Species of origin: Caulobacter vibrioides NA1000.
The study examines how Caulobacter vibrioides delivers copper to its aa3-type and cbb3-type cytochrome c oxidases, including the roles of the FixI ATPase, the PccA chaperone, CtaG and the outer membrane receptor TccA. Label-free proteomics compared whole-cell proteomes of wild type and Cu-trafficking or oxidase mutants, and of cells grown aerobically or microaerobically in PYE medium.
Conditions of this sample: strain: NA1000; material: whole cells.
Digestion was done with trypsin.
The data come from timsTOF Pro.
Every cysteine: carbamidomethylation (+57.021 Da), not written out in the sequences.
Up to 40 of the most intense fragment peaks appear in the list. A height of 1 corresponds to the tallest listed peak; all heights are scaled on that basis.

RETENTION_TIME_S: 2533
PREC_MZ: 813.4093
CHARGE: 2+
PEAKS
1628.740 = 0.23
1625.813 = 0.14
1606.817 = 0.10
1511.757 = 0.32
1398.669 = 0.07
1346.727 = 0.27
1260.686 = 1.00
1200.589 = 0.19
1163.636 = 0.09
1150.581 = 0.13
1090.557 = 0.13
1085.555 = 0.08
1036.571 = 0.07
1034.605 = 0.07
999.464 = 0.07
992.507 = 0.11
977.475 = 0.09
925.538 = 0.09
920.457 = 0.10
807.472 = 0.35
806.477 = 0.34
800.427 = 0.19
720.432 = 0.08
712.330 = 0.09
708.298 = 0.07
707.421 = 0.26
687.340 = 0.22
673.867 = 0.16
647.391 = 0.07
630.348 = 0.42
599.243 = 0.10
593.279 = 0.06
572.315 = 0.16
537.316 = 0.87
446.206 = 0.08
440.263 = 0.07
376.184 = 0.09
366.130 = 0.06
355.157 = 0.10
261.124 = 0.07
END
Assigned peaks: 366.130 (b3); 720.432 (y6); 807.472 (y7); 1163.636 (y10); 1260.686 (y11); 1625.813 (prec)
Peptide: DYSPQEVSAFILQ(deam)K (outside chance, 35%); or DYSPQ(deam)EVSAFILQK (outside chance, 25%)
The site of the modification is ambiguous.